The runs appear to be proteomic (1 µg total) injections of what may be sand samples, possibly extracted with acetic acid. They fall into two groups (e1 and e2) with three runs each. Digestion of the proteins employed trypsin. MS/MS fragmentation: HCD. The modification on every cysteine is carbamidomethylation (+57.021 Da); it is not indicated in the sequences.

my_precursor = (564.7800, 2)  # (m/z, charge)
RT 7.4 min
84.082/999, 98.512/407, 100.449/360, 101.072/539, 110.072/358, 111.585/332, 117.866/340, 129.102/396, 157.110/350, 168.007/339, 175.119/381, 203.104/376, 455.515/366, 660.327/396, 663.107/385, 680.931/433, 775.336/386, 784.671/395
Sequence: KPQDHSFNR 0.90
PTMs: none
Molecular formula: C48H73N17O15
Theoretical neutral mass: 1127.5472 Da
Matched intensity: 45%
Cleavages seen: 3 of 8
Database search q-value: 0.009
Residues whose order the peaks leave open: K1-Q3, H5-N8
Marked peaks: 84.08 is imm. K-NH3, 101.07 is imm. Q, 110.07 is imm. H, 157.11 is y1-H2O, 175.12 is y1, 660.33 is y5, 775.34 is y6